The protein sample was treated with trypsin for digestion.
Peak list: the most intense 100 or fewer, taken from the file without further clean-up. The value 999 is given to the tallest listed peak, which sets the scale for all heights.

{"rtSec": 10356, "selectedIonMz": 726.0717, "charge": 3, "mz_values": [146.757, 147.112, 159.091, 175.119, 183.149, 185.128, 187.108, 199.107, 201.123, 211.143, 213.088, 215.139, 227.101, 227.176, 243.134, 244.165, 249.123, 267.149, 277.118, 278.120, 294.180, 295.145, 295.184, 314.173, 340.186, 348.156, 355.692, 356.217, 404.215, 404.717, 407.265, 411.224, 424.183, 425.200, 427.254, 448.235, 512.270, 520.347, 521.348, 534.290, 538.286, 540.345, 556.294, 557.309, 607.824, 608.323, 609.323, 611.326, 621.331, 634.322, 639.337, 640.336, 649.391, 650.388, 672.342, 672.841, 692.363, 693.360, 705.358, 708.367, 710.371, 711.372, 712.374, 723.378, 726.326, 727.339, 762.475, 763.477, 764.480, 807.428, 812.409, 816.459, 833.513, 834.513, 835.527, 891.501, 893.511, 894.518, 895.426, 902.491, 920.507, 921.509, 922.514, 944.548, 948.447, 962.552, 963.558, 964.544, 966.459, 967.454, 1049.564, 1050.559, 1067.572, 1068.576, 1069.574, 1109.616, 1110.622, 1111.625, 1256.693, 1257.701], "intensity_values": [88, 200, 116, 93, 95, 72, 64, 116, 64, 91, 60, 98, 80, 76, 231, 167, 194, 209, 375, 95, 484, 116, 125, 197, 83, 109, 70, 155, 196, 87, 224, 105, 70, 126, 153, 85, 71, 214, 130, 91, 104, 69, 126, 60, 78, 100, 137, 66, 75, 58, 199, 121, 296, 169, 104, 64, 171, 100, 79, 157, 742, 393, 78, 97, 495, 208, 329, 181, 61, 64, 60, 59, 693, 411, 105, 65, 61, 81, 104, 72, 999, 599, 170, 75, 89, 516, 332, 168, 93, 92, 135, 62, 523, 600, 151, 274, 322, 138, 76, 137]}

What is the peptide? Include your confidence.
TPTPEIAPLFFEALELLFK
Assignment confidence: high

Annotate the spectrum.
[(147.11, "y1"), (183.15, "internal PL-CO"), (185.13, "internal IA"), (199.11, "b2"), (211.14, "internal PL"), (215.14, "internal EI-CO"), (227.10, "internal PE"), (227.18, "internal LL"), (243.13, "internal EI"), (249.12, "internal FE-CO"), (267.15, "internal FF-CO"), (277.12, "internal FE"), (278.12, "internal FE isotope"), (294.18, "y2"), (295.15, "internal FF"), (295.18, "y2 isotope"), (314.17, "internal EIA"), (340.19, "internal PEI"), (348.16, "internal FEA"), (356.22, "internal LEL"), (407.27, "y3"), (411.22, "internal PEIA"), (424.18, "internal FFE"), (425.20, "internal PTPE"), (427.25, "internal ALEL"), (520.35, "y4"), (521.35, "y4 isotope"), (538.29, "internal PTPEI"), (609.32, "internal PTPEIA"), (634.32, "internal PLFFE"), (639.34, "b6"), (640.34, "b6 isotope"), (649.39, "y5"), (692.36, "b7-H2O"), (693.36, "b7-H2O isotope"), (705.36, "internal PLFFEA"), (710.37, "b7"), (711.37, "b7 isotope"), (712.37, "b7 2nd isotope"), (762.48, "y6"), (763.48, "y6 isotope"), (764.48, "y6 2nd isotope"), (807.43, "b8"), (833.51, "y7"), (834.51, "y7 isotope"), (902.49, "b9-H2O"), (920.51, "b9"), (921.51, "b9 isotope"), (922.51, "b9 2nd isotope"), (944.55, "y8-H2O"), (962.55, "y8"), (963.56, "y8 isotope"), (1049.56, "b10-H2O"), (1050.56, "b10-H2O isotope"), (1067.57, "b10"), (1068.58, "b10 isotope"), (1069.57, "b10 2nd isotope"), (1109.62, "y9"), (1110.62, "y9 isotope"), (1111.63, "y9 2nd isotope"), (1256.69, "y10")]

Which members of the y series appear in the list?
y1, y2, y3, y4, y5, y6, y7, y8, y9 and y10.

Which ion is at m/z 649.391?
m/z 649.391: y5, the last 5 residues (ELLFK), charge 1+.

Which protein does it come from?
Beta-adaptin-like protein B (BETAB-AD, Q9SUS3), residues 875 to 893; the same sequence is also encoded elsewhere (other genes: 2).

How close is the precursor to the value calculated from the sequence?
Error in ppm: +3.0 (calculated m/z 726.0695).